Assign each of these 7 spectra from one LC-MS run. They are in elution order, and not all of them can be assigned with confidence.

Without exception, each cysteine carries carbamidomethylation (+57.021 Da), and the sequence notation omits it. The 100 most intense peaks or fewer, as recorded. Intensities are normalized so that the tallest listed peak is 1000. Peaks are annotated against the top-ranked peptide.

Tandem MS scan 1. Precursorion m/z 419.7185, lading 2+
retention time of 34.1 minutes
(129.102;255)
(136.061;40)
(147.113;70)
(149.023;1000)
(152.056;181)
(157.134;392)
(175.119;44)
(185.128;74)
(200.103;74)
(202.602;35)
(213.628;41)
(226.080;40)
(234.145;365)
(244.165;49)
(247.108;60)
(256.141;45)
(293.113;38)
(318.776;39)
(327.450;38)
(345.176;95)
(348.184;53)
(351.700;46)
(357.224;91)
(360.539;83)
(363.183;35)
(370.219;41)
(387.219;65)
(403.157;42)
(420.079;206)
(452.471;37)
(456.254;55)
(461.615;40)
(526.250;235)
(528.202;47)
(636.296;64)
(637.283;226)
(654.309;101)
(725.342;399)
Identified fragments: 147.113 y1+ +K | 234.145 y2+ +S | 363.183 y3+ +E | 526.250 y4+ +Y | 654.309 y5+ +Q | 725.342 y6+ +A | 185.128 b2+ +LA | 129.102 y1-H2O+ | 345.176 y3-H2O+ | 636.296 y5-H2O+ | 637.283 y5-NH3+ | 157.134 a2+ | 200.103 AQ internal | 293.113 YE internal
Sequences that fit:
#1 LAQYESK (almost certain)
Modified residues: none | Formula: C37H59N9O13 | Intensity explained: 50% | Species: Homo sapiens

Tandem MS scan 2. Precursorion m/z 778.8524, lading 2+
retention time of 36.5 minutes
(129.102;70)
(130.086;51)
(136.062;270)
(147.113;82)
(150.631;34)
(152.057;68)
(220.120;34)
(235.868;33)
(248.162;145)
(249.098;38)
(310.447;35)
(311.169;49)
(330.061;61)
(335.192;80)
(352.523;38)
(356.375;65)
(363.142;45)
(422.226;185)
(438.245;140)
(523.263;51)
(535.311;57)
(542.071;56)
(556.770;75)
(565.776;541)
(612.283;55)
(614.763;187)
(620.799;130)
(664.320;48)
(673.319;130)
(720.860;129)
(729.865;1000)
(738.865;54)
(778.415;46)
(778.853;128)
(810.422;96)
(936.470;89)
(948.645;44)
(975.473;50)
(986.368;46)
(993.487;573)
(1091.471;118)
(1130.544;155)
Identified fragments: 147.113 y1+ +K | 248.162 y2+ +T | 335.192 y3+ +S | 422.226 y4+ +S | 535.311 y5+ +L | 129.102 y1-H2O+ | 130.086 y1-NH3+ | 729.865 p-H3PO4++ | 778.853 p++
Sequences that fit:
#1 EEGPWKS[Phospho]QLSSTK (more likely than not)

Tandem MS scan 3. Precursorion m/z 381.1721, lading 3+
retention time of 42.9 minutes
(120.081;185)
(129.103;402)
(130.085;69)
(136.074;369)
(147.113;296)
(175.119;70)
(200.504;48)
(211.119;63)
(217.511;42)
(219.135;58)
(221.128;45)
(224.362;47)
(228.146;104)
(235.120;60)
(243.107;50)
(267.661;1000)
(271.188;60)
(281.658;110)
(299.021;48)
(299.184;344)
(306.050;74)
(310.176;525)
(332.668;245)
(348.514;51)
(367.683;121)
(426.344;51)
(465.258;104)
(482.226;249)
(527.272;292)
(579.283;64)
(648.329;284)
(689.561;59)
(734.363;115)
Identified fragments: 147.113 y1+ +K | 310.176 y2+ +Y | 482.226 y4+ +GD | 579.283 y5+ +P | 228.146 b2+ +AR | 299.184 b3+ +A | 129.103 y1-H2O+ | 130.085 y1-NH3+ | 211.119 b2-NH3+ | 465.258 b5-H3PO4+ | 281.658 b6-H3PO4++ | 734.363 b8-H3PO4+ | 367.683 b8-H3PO4++ | 271.188 a3+ | 348.514 p-H3PO4+++ | 136.074 imm(Y)
Sequences that fit:
#1 ARAPS[Phospho]PGDYK (highly likely)
Modified residues: phosphorylation on S5 | Formula: C46H73N14O18P | Intensity explained: 53% | Species: Homo sapiens

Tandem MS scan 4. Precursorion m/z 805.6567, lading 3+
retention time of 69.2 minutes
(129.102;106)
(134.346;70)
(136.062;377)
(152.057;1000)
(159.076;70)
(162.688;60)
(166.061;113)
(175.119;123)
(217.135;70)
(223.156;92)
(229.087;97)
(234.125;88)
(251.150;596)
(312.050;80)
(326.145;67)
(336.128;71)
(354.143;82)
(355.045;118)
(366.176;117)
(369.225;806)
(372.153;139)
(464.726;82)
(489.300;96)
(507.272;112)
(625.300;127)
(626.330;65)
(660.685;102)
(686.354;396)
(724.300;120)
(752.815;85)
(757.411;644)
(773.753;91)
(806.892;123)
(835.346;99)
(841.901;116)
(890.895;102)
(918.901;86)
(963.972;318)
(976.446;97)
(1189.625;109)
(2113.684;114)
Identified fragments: 175.119 y1+ +R | 369.225 y3+ +PP | 724.300 y6+ +TSS[Phospho] | 251.150 b2+ +LH | 366.176 b3+ +D | 626.330 b5+ +FL | 354.143 y6-NH3++ | 223.156 a2+
Sequences that fit:
#1 LHDFLAHSSEES[Phospho]EETSS[Phospho]PPR (less likely)
#2 LHDFLAHSS[Phospho]EESEETSS[Phospho]PPR (less likely)
#3 LHDFLAHS[Phospho]SEESEETSS[Phospho]PPR (less likely)
#4 LHDFLAHSSEESEETS[Phospho]S[Phospho]PPR (less likely)
The doubt is over which residue is modified.

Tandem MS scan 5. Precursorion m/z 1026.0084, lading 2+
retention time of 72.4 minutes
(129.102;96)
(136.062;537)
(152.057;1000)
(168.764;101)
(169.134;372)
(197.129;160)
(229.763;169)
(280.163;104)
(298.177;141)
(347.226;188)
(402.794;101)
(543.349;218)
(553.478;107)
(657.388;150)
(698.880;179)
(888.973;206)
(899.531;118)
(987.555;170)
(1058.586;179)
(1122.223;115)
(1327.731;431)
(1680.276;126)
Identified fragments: 347.226 y3+ +LSK | 543.349 y5+ +PV | 657.388 y6+ +N | 987.555 y9+ +TTQ | 1058.586 y10+ +A | 1327.731 y13+ +PTA | 129.102 y1-H2O+ | 698.880 y14-H3PO4++ | 280.163 PVT-H2O internal | 298.177 PVT internal
Sequences that fit:
#1 ASPVTTS[Phospho]PTAATTQNPVLSK (more likely than not)
#2 AS[Phospho]PVTTSPTAATTQNPVLSK (less likely)
The doubt is over which residue is modified.

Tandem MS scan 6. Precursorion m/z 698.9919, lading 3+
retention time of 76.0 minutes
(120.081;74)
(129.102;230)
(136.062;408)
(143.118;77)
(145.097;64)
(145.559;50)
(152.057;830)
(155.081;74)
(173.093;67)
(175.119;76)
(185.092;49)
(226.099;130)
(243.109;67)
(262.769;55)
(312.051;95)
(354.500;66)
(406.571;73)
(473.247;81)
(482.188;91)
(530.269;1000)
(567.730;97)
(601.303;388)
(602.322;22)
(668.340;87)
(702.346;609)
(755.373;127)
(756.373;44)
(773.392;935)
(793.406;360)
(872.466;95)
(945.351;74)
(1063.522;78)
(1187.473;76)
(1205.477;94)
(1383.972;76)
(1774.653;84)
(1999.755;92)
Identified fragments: no ion series assigned
Sequences that fit: no reliable match

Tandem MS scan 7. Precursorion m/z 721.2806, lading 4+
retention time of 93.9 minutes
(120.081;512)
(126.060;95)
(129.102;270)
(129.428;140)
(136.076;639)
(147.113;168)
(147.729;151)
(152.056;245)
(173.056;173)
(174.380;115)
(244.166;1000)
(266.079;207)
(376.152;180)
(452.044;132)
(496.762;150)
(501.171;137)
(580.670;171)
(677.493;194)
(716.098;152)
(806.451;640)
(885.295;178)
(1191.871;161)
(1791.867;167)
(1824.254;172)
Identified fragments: 147.113 y1+ +K | 244.166 y2+ +P | 806.451 y7+ | 173.056 b2+ +DG | 129.102 y1-H2O+ | 376.152 YDP internal | 120.081 imm(F) | 136.076 imm(Y)
Sequences that fit:
#1 DGDSYDPYDFS[Phospho]DTEEEMPQVHTPK (less likely)
#2 DGDS[Phospho]YDPYDFSDTEEEMPQVHTPK (less likely)
#3 DGDSYDPYDFSDT[Phospho]EEEMPQVHTPK (less likely)
#4 DGDSY[Phospho]DPYDFSDTEEEMPQVHTPK (less likely)
The doubt is over which residue is modified.

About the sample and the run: Sample organism: Homo sapiens. Conditions of this sample: strain: Nalm-6; material: leukaemia cells isolated from co-culture; health: acute lymphoblastic leukaemia; medium: RPMI 1640 with 10% FBS; extract: phosphopeptides (TiO2 enrichment). Protease for the digest: trypsin. Measured on Q Exactive.